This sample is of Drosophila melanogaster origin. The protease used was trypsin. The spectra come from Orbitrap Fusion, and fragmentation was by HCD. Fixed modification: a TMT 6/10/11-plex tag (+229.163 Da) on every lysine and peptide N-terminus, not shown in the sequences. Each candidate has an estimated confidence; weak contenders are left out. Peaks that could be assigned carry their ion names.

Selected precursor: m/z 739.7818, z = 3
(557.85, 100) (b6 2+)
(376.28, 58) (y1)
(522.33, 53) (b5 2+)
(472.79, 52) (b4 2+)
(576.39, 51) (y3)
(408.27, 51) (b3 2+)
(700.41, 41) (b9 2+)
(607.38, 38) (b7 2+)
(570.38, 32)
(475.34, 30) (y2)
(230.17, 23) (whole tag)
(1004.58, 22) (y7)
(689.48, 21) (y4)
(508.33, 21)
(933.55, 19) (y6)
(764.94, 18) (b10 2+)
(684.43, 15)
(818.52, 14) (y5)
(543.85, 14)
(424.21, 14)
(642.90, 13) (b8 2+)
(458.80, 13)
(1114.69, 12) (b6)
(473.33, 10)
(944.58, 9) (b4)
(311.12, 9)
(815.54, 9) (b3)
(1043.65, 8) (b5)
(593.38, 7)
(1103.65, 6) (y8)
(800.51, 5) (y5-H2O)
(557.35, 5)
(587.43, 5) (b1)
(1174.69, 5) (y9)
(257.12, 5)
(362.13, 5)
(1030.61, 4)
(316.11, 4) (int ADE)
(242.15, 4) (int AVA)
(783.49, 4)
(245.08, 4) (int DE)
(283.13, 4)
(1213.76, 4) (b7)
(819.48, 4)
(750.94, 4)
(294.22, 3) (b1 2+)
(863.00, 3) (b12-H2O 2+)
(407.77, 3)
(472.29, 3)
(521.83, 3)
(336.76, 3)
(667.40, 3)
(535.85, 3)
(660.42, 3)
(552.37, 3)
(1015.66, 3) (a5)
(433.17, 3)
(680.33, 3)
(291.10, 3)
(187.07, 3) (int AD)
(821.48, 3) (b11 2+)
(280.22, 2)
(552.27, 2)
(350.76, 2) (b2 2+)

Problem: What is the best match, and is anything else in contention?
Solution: KIDEVAVADELTVK (0.99)